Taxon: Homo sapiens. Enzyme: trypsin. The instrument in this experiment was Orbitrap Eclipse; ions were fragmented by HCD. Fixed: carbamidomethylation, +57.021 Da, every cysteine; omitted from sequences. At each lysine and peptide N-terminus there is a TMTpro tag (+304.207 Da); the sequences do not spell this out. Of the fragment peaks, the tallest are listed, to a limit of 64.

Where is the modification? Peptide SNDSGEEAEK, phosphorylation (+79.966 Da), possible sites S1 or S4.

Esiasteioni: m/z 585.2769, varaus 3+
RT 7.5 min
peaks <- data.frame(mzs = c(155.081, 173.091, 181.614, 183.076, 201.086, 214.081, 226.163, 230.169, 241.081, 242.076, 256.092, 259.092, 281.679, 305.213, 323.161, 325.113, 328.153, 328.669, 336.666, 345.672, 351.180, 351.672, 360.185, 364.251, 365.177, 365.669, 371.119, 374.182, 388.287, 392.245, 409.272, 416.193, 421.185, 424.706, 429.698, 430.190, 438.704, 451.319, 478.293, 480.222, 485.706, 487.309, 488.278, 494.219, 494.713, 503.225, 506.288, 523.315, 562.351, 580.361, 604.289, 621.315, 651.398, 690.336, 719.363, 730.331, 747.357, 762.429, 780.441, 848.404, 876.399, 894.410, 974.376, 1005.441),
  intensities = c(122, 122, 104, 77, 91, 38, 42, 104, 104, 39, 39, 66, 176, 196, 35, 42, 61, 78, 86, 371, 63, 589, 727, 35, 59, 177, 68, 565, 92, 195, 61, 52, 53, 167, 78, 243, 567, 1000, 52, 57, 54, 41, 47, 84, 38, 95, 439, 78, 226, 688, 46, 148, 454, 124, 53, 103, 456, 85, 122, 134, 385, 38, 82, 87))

Take b(1) at 392.245, b(2) at 506.288 and b(3) at 621.315: this evidence fits S4 and not S1. Result: site S4, SNDS[+79.9663]GEEAEK.

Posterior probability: 99%
Annotation:
173.091  EA-CO internal
183.076  EA-H2O internal
201.086  EA internal
226.163  y(1)^2
241.081  EE-H2O internal
259.092  EE internal
281.679  y(2)-H2O^2
305.213  cleaved tag
364.251  a(1)
392.245  b(1)
451.319  y(1)
478.293  a(2)
488.278  b(2)-H2O
506.288  b(2)
562.351  y(2)-H2O
580.361  y(2)
604.289  b(3)-NH3
621.315  b(3)
651.398  y(3)
690.336  b(4)-H3PO4
747.357  b(5)-H3PO4
762.429  y(4)-H2O
780.441  y(4)
876.399  b(6)-H3PO4
974.376  b(6)
1005.441  b(7)-H3PO4